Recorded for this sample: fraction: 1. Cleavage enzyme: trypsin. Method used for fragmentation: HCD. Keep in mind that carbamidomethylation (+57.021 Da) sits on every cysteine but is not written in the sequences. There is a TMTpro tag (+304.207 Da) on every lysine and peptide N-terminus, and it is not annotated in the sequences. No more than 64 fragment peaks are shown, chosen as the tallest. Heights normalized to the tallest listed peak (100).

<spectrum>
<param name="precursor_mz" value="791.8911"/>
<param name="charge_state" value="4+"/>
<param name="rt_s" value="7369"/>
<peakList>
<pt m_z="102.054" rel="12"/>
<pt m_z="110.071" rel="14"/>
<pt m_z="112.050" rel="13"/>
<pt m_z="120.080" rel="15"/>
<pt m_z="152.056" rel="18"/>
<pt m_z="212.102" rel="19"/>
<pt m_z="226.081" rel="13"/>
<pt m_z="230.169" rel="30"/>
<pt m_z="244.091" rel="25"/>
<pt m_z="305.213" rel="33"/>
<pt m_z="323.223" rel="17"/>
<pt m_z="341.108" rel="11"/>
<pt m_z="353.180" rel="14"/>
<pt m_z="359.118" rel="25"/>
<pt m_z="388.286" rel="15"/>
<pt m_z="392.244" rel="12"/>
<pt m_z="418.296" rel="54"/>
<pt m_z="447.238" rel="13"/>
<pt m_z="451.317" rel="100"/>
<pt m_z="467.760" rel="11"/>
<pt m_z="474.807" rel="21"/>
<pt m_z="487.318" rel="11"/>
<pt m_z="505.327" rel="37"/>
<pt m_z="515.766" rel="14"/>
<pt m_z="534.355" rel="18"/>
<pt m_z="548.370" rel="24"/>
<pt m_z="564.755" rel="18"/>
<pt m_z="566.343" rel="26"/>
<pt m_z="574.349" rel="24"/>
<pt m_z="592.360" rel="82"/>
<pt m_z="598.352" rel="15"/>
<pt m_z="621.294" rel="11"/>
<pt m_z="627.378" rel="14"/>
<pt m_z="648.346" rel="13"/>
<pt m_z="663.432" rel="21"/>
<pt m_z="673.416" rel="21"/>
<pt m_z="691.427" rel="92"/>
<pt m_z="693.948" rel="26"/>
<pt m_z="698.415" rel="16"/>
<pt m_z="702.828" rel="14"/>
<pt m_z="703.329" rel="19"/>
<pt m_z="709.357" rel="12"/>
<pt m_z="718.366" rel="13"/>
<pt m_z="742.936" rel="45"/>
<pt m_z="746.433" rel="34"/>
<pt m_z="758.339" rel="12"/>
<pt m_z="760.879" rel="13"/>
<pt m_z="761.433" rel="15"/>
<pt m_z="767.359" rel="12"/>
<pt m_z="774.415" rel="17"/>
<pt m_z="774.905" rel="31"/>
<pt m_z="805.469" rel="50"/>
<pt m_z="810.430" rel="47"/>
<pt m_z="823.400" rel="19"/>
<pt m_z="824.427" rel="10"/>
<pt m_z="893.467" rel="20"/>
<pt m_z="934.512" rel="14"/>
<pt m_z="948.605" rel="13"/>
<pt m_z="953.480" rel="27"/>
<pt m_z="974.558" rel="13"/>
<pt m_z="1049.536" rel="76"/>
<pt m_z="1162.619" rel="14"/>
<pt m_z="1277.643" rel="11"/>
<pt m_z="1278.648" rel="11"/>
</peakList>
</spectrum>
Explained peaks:
E immonium: 102.054
H immonium: 110.071
int NE-18: 226.081
int NE: 244.091
cleaved tag: 305.213
int NED-18: 341.108
int NED: 359.118
b1: 418.296
y5-98(2+): 447.238
y1: 451.317
b2-18: 487.318
b2: 505.327
y6-98(2+): 515.766
y2-64: 534.355
y6(2+): 564.755
b3-18: 574.349
b3: 592.360
y2: 598.352
y7(2+): 621.294
a4: 663.432
b4-18: 673.416
b4: 691.427
y8(2+): 702.828
y8(2+) isotope: 703.329
y4-64: 746.433
y9-17(2+): 758.339
y10-98(2+): 774.415
b5: 805.469
y4: 810.430
y10(2+): 823.400
y5-98: 893.467
b6: 934.512
b7: 1049.536
b8: 1162.619
b9: 1277.643
b9 isotope: 1278.648
Likeliest peptide: LSSVNEDLDNQLQYLHT(+79.97)PDM(+15.99)K 99%
Chemical formula: C121[13C]14H217N30[15N]4O48PS
Precursor error: -1.3 ppm
Explained intensity: 67%
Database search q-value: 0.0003
Precursor neutral mass: 3163.535 Da